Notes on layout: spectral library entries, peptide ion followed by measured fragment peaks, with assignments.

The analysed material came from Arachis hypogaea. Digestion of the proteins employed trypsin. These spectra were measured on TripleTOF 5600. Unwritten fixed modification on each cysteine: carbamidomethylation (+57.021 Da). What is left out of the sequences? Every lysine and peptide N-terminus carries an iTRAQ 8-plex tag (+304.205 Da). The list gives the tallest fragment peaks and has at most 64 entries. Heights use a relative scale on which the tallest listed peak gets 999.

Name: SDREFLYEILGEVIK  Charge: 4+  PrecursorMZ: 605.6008
102.055:49 imm(E),136.073:159 imm(Y),141.094:33,143.099:50,145.105:37,147.108:42,170.044:42,171.111:29 internal LG
185.163:53,187.071:62 internal GE,201.181:227,203.184:68,205.189:31,215.118:41,219.190:140,221.192:45
233.132:36,293.113:36 internal YE,300.156:35 internal LGE,305.207:34,451.319:640 y1,452.338:32,507.275:63 b2,564.403:411 y2
565.420:59,608.337:60,658.866:42,663.490:33,775.402:40 b4-NH3,792.410:29 b4,838.430:41,849.544:36 y5
878.958:42 b12(2+),878.984:36,879.472:36,911.495:51 a5,911.501:28,939.485:102 b5,939.511:30,1024.567:48
1024.576:85 a6,1024.591:37,1040.494:58,1052.567:239 b6,1052.612:44,1187.625:55,1187.673:29,1198.586:29 b7-NH3
1215.627:175 b7,1316.677:131 a8,1316.692:53,1317.717:30,1344.677:103 b8,1344.684:999,1344.716:175,1345.660:41
1346.735:43,1429.773:47 a9,1429.784:35,1439.757:40 b9-H2O,1457.691:30,1457.766:297 b9,1570.861:65 b10,1627.875:102 b11
Estimated confidence: very high

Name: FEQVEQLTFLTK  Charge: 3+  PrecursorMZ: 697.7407
102.054:51 imm(E),129.063:62,136.072:144,141.096:145,143.099:163,145.102:190,147.104:111,155.081:93
197.127:75 internal LT-H2O,201.180:419,203.182:113,215.139:67 internal LT,219.191:383,221.125:96,221.193:109,225.123:52
240.096:132 internal EQ-H2O,249.125:87 internal TF,258.107:102 internal EQ,259.091:52,302.145:55,305.211:235 cleaved tag,316.165:57,323.223:79
325.187:92,334.177:71,349.231:63,355.193:59,357.177:77 internal EQV,404.727:59,418.296:165,420.233:62
424.285:109 a1,437.213:61,451.317:622 y1,452.282:330 b1,468.272:141,531.373:98,552.358:585 y2,552.382:395
581.323:439 b2,598.358:80,665.455:312 y3,709.384:999 b3,710.376:125,710.403:143,764.441:69,764.474:61
780.455:57 a4,808.456:339 b4,808.490:164,809.439:85,812.501:65,812.531:165 y4,913.565:70 y5,913.597:75
937.481:242 b5,937.519:350,954.507:64,1065.565:359 b6,1066.586:98,1261.663:126 b8-H2O,1261.702:58,1261.731:74
Estimated confidence: very high

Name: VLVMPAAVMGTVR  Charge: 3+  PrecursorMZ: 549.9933
104.051:100 imm(M),110.071:333,130.073:100,136.075:166,141.098:256,143.100:149,145.103:188,147.110:99
159.104:100,169.096:165 internal PA,175.118:77 y1,195.091:79,201.179:189,201.188:110,203.183:109,215.120:87
219.196:117,240.135:223 internal PAA,255.087:88,259.092:83,304.209:66,304.230:66,305.212:155 cleaved tag,308.166:56
325.195:76,339.202:110 internal PAAV,365.173:68,376.279:110,376.293:102,388.246:88,388.276:55,404.280:999 b1
406.252:55,415.232:102 y4-NH3,418.302:88,432.255:136 y4,434.254:79,451.321:133,489.363:70 a2,499.286:66
517.363:655 b2,517.391:100,520.308:80,543.322:109,563.303:291 y5,588.436:88 a3,595.389:55,604.371:60
616.420:166,616.441:369,616.463:89,662.363:127 y6,662.385:99,733.402:209 y7,733.436:77,747.455:65
747.460:149,747.503:55,770.436:187,804.439:198 y8,901.490:421 y9,901.528:187,901.550:55,1003.568:55
Estimated confidence: very high